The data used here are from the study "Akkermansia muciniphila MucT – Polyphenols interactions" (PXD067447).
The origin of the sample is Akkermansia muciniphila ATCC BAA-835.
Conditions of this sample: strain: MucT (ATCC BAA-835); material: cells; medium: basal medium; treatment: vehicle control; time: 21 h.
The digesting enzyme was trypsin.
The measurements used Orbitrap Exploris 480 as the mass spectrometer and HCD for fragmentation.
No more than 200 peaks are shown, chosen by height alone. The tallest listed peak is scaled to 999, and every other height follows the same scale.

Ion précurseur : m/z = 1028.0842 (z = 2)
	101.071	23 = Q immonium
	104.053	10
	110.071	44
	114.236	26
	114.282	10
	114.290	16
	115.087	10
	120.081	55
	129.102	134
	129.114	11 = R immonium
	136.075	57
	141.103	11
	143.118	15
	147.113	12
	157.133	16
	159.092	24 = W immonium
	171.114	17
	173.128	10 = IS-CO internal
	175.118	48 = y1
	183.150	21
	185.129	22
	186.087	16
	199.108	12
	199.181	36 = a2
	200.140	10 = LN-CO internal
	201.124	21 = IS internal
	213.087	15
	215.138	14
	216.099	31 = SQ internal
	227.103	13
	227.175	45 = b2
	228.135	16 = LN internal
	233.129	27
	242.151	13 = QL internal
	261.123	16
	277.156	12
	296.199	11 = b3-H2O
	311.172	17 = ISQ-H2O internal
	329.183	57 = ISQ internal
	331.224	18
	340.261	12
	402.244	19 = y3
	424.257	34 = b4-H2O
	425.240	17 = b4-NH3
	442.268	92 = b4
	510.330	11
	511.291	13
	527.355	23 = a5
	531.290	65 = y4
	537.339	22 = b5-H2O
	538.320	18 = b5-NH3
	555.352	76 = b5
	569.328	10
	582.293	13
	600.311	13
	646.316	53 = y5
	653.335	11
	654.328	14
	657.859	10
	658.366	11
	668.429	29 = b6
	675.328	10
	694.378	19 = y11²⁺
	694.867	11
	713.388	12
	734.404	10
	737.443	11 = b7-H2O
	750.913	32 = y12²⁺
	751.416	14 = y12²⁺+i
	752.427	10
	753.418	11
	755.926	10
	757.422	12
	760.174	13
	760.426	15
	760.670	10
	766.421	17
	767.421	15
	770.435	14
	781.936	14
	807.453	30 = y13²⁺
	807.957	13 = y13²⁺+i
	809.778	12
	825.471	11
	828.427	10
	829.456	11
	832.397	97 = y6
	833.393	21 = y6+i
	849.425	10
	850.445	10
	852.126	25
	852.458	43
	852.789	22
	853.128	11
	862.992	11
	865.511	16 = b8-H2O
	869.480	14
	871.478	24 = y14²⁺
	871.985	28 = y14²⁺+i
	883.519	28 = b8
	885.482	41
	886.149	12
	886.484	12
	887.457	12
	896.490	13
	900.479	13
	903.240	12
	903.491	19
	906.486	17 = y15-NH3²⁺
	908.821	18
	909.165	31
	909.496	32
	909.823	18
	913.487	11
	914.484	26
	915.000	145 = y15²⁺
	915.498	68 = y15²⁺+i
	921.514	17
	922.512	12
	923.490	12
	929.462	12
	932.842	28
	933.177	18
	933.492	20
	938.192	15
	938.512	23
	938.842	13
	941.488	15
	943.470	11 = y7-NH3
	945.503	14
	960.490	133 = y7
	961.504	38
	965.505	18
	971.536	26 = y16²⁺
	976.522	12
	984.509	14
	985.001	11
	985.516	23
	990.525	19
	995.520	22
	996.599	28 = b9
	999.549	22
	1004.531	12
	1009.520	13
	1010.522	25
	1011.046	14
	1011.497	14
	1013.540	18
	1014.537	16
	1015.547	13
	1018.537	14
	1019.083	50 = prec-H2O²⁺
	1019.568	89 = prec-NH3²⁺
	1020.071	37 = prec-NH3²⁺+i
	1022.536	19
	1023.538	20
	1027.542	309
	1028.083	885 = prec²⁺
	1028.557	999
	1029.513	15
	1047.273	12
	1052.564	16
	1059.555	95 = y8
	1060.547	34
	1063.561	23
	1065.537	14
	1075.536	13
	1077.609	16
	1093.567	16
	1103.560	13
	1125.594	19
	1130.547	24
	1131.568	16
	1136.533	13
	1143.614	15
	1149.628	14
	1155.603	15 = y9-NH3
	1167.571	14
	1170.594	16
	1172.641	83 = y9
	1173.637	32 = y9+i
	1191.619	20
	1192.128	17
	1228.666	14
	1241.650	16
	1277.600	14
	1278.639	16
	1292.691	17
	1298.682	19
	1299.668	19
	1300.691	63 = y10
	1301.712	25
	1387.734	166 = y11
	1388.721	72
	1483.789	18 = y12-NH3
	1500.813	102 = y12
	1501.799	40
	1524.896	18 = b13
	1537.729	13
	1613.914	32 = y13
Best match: LISQLLSQLVKWDELNR
Confidence: 0.99
Mods: none | Formula: C93H155N25O27 | Theoretical neutral mass: 2054.1524 Da | Precursor error: +0.7 ppm | Matched intensity: 46% | Species: Akkermansia muciniphila | Order taken from the database: L15-N16